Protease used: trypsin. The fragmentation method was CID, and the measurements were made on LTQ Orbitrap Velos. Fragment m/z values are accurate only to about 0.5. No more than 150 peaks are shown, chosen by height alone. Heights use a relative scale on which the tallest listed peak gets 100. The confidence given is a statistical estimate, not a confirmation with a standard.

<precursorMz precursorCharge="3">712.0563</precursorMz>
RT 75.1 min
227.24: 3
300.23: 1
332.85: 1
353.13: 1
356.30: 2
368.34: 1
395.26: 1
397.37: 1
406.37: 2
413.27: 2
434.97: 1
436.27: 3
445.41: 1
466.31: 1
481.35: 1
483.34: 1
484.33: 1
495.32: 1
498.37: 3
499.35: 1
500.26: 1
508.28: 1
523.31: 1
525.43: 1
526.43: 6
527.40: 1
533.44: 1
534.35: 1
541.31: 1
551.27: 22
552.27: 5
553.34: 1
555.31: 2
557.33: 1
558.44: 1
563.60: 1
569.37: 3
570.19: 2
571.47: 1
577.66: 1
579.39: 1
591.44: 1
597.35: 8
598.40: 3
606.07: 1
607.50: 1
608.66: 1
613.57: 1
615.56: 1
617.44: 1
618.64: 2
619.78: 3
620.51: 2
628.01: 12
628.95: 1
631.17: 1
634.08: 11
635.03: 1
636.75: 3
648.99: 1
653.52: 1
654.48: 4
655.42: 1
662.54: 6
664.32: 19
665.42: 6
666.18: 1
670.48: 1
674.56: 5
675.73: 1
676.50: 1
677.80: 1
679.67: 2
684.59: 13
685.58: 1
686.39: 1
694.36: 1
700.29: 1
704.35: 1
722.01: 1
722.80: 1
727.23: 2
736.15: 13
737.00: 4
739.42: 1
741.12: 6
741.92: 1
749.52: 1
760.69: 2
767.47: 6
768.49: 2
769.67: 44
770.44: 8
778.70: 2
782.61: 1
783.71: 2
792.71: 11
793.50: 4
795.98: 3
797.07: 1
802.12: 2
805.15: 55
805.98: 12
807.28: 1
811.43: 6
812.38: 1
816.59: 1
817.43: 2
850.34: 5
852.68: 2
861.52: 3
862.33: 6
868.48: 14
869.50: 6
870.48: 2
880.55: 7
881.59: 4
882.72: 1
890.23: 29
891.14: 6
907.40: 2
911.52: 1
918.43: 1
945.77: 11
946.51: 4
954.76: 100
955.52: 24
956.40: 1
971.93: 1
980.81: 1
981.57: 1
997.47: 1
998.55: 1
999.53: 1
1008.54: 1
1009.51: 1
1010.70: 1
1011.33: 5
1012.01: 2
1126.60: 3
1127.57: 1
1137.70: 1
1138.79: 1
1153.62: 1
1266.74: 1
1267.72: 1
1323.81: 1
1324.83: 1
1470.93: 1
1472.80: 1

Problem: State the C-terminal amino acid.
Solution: R, that is, arginine.

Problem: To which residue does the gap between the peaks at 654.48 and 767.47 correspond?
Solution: For a gap of 112.99, the match is leucine or isoleucine (L/I), with residue mass 113.08.

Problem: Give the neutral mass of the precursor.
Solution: 2133.147 Da, i.e. (m/z − 1.00728) × 3.

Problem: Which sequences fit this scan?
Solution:
  LLEGIAGILKEEGFIDNFR | 0.99

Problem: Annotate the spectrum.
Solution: 436.27 y(3); 551.27 y(4); 664.32 y(5); 811.43 y(6); 406.37 y(6)(2+); 868.48 y(7); 1126.60 y(9); 628.01 y(10)(2+); 684.59 y(11)(2+); 741.12 y(12)(2+); 769.67 y(13)(2+); 805.15 y(14)(2+); 861.52 y(15)(2+); 890.23 y(16)(2+); 954.76 y(17)(2+); 1011.33 y(18)(2+); 227.24 b(2); 356.30 b(3); 526.43 b(5); 597.35 b(6); 654.48 b(7); 767.47 b(8); 880.55 b(9); 634.08 b(12)(2+); 662.54 b(13)(2+); 736.15 b(14)(2+); 792.71 b(15)(2+); 795.98 y(14)-H2O(2+); 945.77 y(17)-H2O(2+); 498.37 a(5); 527.40 b(5) M+1; 552.27 y(4) M+1; 598.40 b(6) M+1; 655.42 b(7) M+1; 665.42 y(5) M+1; 768.49 b(8) M+1; 812.38 y(6) M+1; 869.50 y(7) M+1; 881.59 b(9) M+1; 1127.57 y(9) M+1

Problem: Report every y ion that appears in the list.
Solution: y3, y4, y5, y6, y7, y9, y10, y11, y12, y13, y14, y15, y16, y17 and y18.

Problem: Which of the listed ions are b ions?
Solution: b2, b3, b5, b6, b7, b8, b9, b12, b13, b14 and b15.